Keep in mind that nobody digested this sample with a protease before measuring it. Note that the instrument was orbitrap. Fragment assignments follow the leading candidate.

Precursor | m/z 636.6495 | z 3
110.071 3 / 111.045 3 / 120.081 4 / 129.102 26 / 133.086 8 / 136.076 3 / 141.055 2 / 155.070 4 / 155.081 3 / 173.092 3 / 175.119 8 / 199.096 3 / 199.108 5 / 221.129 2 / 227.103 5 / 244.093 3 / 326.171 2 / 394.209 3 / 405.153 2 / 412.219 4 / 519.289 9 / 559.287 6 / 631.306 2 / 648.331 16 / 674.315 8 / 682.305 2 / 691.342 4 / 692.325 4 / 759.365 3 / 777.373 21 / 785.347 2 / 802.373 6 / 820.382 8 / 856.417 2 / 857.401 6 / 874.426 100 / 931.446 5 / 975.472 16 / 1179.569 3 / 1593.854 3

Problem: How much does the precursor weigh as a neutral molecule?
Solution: The m/z less the proton mass (1.00728), all multiplied by 3, is 1906.927 Da.

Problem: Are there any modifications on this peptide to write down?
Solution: Nope.

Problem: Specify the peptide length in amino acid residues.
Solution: Residues: 16.

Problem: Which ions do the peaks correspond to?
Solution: 120.081 = imm(F); 173.092 = a2; 175.119 = y1; 199.108 = int(TP); 227.103 = int(PE); 244.093 = int(DQ); 412.219 = b4-18; 519.289 = y4; 559.287 = b5-18; 631.306 = y5-17; 648.331 = y5; 674.315 = b6-18; 692.325 = b6; 759.365 = y6-18; 777.373 = y6; 802.373 = b7-18; 820.382 = b7; 856.417 = y7-18; 857.401 = y7-17; 874.426 = y7; 975.472 = y8

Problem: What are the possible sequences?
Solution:
1. EAKTFDQLTPEESKER [very high]

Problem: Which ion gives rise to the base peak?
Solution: mz=874.426; ion=y7; description=the last 7 residues (PEESKER), charge 1+

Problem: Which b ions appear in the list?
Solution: b6 and b7.

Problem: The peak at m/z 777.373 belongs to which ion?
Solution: The ion at m/z 777.373 is y6, corresponding to the last 6 residues (EESKER), charge 1+.

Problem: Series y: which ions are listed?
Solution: y1, y4, y5, y6, y7 and y8.